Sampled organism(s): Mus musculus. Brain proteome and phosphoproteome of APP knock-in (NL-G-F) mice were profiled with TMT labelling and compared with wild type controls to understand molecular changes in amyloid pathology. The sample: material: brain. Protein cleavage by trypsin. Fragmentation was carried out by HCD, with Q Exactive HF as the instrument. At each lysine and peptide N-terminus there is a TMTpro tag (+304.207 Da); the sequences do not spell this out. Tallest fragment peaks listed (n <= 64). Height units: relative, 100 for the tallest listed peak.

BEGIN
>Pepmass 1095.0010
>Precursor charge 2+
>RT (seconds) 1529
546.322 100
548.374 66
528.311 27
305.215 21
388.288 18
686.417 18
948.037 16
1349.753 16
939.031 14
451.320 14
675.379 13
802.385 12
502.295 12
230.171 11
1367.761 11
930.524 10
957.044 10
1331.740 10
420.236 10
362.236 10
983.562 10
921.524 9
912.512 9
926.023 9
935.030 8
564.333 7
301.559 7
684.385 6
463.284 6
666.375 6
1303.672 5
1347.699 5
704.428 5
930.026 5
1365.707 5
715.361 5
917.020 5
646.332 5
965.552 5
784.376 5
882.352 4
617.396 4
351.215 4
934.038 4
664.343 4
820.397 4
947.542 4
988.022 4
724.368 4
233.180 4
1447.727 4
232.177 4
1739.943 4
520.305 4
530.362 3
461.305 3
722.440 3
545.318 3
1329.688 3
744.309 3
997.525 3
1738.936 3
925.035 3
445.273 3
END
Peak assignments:
whole tag 305.215
int. PPR 351.215
b1+ 362.236
b2-H2O+ 445.273
y1+ 451.320
b2+ 463.284
y2-H2O+ 530.362
b3-H3PO4+ 546.322
y2+ 548.374
y3-H3PO4+ 617.396
y4-H3PO4+ 704.428
y10-H3PO4++ 724.368
int. PPRS[Phospho]PE 744.309
b5-H2O+ 820.397
y6-H3PO4+ 930.524
y10-H3PO4+ 1447.727
Assignment: GTT[Phospho]PPRS[Phospho]PESS[Phospho]PK [95%]
Elemental formula: C72[13C]14H146N19[15N]4O36P3 | Monoisotopic mass: 2187.9865 Da | Precursor neutral mass: 2187.987 Da